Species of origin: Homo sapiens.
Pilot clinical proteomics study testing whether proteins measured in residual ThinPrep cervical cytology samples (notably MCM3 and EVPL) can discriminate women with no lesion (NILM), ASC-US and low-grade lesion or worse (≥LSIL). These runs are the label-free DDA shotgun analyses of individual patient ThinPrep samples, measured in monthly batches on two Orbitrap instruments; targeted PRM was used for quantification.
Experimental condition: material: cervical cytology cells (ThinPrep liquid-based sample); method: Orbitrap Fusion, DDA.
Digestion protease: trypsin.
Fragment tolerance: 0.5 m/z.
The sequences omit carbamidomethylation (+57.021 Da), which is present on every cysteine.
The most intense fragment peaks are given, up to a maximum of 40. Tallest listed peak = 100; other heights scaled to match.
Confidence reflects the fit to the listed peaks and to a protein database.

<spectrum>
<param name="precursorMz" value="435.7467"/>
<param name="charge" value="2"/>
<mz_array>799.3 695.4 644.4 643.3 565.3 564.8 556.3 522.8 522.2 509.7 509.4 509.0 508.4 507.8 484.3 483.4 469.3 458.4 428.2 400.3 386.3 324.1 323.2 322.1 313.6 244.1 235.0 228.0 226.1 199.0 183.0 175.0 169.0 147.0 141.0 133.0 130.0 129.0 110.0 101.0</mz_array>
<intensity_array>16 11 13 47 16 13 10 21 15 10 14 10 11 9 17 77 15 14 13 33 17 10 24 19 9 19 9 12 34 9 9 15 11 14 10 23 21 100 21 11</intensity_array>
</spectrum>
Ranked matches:
* AGVCPPK[Methyl]K (prob. 85%)
* anything else (prob. 15%)
Modifications: methylation on K7; Formula: C38H67N11O10S; Monoisotopic mass: 869.4793 Da; Error: -0.5 ppm; Explained intensity: 48%; Backbone bonds with an ion: 6 of 7; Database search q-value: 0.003; Source protein: Antileukoproteinase (SLPI, P03973); Residues: 32-39; Taxon: Homo sapiens; Observed mass: 869.479 Da
Marked peaks: 101.0 (a2) | 129.0 (b2) | 147.0 (y1) | 228.0 (b3) | 322.1 (y5 2+) | 386.3 (y3) | 400.3 (y7 2+) | 483.4 (y4) | 484.3 (y4 isotope) | 643.3 (y5) | 644.4 (y5 isotope) | 799.3 (y7)